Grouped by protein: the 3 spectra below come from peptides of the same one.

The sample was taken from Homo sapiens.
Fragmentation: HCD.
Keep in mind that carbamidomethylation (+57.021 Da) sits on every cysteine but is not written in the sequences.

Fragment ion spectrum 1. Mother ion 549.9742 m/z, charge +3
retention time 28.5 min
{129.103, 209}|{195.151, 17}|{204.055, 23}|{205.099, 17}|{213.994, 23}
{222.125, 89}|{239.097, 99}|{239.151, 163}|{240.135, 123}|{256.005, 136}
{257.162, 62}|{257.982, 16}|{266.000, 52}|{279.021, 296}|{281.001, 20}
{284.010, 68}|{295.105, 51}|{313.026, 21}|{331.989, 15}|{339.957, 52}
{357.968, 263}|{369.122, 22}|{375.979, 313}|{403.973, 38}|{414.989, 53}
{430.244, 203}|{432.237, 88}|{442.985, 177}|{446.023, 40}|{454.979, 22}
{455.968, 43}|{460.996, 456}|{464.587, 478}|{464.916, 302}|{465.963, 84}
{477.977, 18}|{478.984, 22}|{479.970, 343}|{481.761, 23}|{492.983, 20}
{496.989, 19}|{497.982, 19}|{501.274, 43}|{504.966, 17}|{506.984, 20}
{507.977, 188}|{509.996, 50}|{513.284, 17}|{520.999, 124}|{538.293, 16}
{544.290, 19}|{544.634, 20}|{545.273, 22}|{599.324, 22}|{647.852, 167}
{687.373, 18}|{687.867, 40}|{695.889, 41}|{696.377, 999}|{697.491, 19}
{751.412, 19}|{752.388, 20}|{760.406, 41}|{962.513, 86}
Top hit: KQPPTAAGRPVDASPR - 0.99
Fragment ions: 430.244: y4; 545.273: y5; 513.284: y10++; 599.324: y12++; 647.852: y13++; 432.237: y13+++; 696.377: y14++; 464.587: y14+++; 760.406: y15++; 257.162: b2; 751.412: b8; 687.373: y14-H2O++; 687.867: y14-NH3++; 239.151: b2-H2O; 240.135: b2-NH3

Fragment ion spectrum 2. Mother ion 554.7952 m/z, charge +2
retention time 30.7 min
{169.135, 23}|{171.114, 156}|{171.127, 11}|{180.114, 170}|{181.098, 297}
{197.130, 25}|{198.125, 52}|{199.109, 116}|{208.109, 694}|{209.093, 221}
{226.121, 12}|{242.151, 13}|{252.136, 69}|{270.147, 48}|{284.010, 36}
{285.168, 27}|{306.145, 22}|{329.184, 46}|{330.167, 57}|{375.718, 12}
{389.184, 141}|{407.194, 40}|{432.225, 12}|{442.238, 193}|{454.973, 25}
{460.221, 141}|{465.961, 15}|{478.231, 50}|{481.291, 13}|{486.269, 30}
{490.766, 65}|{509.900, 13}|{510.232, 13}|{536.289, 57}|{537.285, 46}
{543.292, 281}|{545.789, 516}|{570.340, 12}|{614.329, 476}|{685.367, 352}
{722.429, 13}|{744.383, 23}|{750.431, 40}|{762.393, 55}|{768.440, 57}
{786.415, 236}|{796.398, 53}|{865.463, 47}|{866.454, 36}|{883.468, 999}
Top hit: QPPTAAGRPVD - 0.99
Fragment ions: 330.167: y3; 486.269: y4; 543.292: y5; 614.329: y6; 685.367: y7; 786.415: y8; 883.468: y9; 442.238: y9++; 490.766: y10++; 226.121: b2; 865.463: y9-H2O; 208.109: b2-H2O; 209.093: b2-NH3; 306.145: b3-NH3; 407.194: b4-NH3; 478.231: b5-NH3; 762.393: b8-NH3; 198.125: a2; 545.789: parent-H2O++; 169.135: internal PV-CO; 171.114: internal PT-CO; 181.098: internal PT-H2O; 197.130: internal PV; 199.109: internal PT; 252.136: internal PTA-H2O; 270.147: internal PTA; 285.168: internal AGR

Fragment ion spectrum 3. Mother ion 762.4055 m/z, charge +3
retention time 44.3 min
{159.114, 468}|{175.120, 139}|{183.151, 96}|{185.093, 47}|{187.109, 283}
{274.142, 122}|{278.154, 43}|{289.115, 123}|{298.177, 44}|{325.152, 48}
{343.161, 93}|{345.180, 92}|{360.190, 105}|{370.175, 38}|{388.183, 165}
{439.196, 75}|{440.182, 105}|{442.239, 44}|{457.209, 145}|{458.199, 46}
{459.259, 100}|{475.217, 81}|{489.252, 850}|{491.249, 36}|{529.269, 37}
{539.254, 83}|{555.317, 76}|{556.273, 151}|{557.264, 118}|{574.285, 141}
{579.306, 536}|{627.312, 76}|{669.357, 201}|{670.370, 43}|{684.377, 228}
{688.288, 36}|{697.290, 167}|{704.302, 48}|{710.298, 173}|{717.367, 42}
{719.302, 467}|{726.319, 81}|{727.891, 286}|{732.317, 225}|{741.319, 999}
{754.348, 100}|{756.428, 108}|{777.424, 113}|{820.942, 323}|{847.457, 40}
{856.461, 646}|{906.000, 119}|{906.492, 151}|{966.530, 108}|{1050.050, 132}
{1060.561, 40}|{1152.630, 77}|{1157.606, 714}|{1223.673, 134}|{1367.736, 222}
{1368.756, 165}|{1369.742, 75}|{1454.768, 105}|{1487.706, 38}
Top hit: SVSSNVASVSPIPAGSKKIDPNM - 0.99
Fragment ions: 717.367: y6; 1060.561: y10; 1157.606: y11; 579.306: y11++; 1367.736: y13; 684.377: y13++; 1454.768: y14; 727.891: y14++; 777.424: y15++; 820.942: y16++; 856.461: y17++; 906.000: y18++; 1050.050: y21++; 187.109: b2; 274.142: b3; 475.217: b5; 574.285: b6; 847.457: y17-H2O++; 343.161: b4-H2O; 457.209: b5-H2O; 556.273: b6-H2O; 557.264: b6-NH3; 627.312: b7-H2O; 159.114: a2; 185.093: internal SP; 289.115: internal SSN; 298.177: internal SPI; 345.180: internal ASVS; 388.183: internal VSSN

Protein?
Cytoplasmic dynein 1 light intermediate chain 1 (DYNC1LI1, Q9Y6G9).

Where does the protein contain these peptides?
KQPPTAAGRPVDASPR (385-400), QPPTAAGRPVD (386-396), SVSSNVASVSPIPAGSKKIDPNM (412-434).

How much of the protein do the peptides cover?
Coverage by residue: 39 of 523 (7%).